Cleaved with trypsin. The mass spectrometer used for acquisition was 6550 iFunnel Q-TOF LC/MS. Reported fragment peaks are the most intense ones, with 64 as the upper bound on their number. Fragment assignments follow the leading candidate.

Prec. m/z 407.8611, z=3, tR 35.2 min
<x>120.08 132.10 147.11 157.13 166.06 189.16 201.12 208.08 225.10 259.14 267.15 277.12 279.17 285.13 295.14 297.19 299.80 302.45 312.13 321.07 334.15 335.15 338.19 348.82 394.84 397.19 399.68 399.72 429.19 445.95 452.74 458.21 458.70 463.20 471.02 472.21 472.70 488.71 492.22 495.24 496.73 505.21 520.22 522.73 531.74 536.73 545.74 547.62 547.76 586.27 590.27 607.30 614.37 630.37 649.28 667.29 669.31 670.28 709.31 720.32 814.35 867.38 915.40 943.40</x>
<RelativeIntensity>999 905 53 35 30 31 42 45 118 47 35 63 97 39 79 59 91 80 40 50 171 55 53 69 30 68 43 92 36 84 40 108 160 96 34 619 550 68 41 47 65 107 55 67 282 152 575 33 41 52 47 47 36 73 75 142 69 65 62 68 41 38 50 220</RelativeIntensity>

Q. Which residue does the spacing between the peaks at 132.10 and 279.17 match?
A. They sit 147.07 apart, and that matches phenylalanine (F) (residue mass 147.07).

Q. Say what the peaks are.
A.
120.08  F immonium
132.10  y1
225.10  b2
277.12  FE internal
279.17  y2
295.14  FF internal
312.13  b3
334.15  b6(2+)
463.20  b8-H2O(2+)
472.21  b8(2+)
520.22  b5
536.73  b9-H2O(2+)
545.74  b9(2+)
649.28  b6-H2O
667.29  b6
814.35  b7
943.40  b8

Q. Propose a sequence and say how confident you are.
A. SHSAHFFEFL
Confidence: 0.99

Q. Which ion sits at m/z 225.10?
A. Peak m/z 225.10 -> b2: the first 2 residues (SH), charge 1+.